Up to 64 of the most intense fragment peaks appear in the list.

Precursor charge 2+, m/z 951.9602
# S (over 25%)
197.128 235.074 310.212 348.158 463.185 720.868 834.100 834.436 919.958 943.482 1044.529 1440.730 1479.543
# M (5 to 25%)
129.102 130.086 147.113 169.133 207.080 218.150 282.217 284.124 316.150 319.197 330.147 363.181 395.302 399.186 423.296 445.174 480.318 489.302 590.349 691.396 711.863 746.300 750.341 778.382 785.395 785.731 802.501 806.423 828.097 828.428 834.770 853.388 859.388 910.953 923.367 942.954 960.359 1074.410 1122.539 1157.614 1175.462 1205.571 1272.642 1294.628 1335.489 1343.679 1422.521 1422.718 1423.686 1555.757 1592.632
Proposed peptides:
* M(ox)SLDPADLTHDTTGLTAK, 99%
Modified residues: oxidation on M1
Monoisotopic mass: 1901.9041 Da
Precursor error: +0.9 ppm
Explained intensity: 62%
Backbone bonds with an ion: 15 of 17
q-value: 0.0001
From protein: Neudesin (NENF, Q9UMX5)
Location: 103-120
Peak assignments: 129.10 [y1-H2O]; 130.09 [y1-NH3]; 147.11 [y1]; 207.08 [a2]; 218.15 [y2]; 235.07 [b2]; 284.12 [int. DPA]; 316.15 [int. SLD]; 319.20 [y3]; 330.15 [b3-H2O]; 348.16 [b3]; 399.19 [b4-CH4SO]; 445.17 [b4-H2O]; 463.19 [b4]; 489.30 [y5]; 590.35 [y6]; 691.40 [y7]; 711.86 [y14-H2O 2+]; 720.87 [y14 2+]; 746.30 [b7]; 778.38 [y15 2+]; 806.42 [y8]; 859.39 [b8]; 919.96 [parent-CH4SO 2+]; 942.95 [parent-H2O 2+]; 943.48 [y9]; 1044.53 [y10]; 1157.61 [y11]; 1272.64 [y12]; 1343.68 [y13]; 1422.72 [y14-H2O]; 1440.73 [y14]; 1555.76 [y15]

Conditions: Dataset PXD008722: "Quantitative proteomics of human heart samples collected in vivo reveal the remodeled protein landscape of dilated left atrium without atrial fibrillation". The sample is from Homo sapiens. Sample details: material: right atrium biopsy; clinical group: mitral valve regurgitation; fraction: 12. Proteolysis was carried out with trypsin. Fragmentation was carried out by HCD, with Q Exactive as the instrument.